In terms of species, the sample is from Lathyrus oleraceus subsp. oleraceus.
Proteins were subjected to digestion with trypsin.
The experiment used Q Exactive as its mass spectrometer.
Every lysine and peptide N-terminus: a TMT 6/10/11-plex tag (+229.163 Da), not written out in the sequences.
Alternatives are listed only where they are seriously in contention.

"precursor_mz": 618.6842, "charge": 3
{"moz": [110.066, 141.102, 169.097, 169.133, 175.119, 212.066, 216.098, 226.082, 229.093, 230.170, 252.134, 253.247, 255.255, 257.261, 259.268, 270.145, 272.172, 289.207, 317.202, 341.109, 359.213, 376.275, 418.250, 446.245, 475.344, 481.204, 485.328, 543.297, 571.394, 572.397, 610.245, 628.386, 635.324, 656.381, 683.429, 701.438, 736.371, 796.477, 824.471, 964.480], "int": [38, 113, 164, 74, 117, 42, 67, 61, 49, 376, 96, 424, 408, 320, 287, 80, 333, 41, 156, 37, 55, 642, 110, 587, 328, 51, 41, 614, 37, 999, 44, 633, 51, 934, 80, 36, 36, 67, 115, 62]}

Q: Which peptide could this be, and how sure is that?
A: SEPIPATNNEPVK (99%)

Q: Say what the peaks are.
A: y3 572.397, b4 656.381, y1 376.275, a4 628.386, b3 543.297, b2 446.245, cleaved tag 230.170, y2 475.344, int PA 169.097, b1 317.202, b6 824.471, int PA-CO 141.102, a2 418.250, int PAT-H2O 252.134, y4-H2O 683.429, int PAT 270.145, a6 796.477, int TN 216.098, int NN 229.093, a1 289.207, y4 701.438

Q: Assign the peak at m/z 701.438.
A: For m/z 701.438, the assignment is y4: the last 4 residues (EPVK), charge 1+.

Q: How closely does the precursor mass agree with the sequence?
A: Compared with the calculated m/z (618.6840), the error amounts to +0.4 ppm.